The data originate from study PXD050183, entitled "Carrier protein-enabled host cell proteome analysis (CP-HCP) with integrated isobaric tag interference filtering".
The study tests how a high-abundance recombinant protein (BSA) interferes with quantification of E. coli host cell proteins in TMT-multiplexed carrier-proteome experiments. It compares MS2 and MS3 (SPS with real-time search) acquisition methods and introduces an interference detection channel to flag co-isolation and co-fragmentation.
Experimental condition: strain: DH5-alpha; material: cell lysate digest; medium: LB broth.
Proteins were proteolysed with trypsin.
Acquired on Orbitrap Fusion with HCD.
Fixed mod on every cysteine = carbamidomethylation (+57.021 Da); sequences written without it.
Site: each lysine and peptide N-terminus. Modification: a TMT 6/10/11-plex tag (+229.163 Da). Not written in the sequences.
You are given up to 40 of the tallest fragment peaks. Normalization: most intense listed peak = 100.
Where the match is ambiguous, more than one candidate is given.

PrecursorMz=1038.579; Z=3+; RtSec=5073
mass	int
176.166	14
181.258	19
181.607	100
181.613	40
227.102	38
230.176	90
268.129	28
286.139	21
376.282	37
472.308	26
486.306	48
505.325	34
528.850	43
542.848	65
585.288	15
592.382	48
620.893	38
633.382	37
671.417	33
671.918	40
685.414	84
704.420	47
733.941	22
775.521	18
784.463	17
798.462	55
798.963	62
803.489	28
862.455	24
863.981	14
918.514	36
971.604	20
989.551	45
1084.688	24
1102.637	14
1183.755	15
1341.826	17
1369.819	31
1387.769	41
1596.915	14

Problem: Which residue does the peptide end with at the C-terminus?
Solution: Residue: lysine (K).

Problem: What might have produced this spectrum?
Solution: SEKPAIVGEPEMPSTIADVAQEK
Certainty: 0.99

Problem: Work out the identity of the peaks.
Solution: [(227.102, "internal EP"), (376.282, "y1"), (486.306, "b5++"), (505.325, "y2"), (542.848, "b6++"), (592.382, "b7++"), (620.893, "b8++"), (633.382, "y3"), (685.414, "b9++"), (704.420, "y4"), (733.941, "b10++"), (775.521, "a3"), (798.462, "b11++"), (798.963, "b11++ M+1"), (803.489, "y5"), (863.981, "b12++"), (918.514, "y6"), (971.604, "b5"), (989.551, "y7"), (1084.688, "b6"), (1102.637, "y8"), (1183.755, "b7"), (1341.826, "a9"), (1369.819, "b9"), (1387.769, "y11")]

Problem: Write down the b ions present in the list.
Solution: b5, b6, b7, b8, b9, b10, b11 and b12.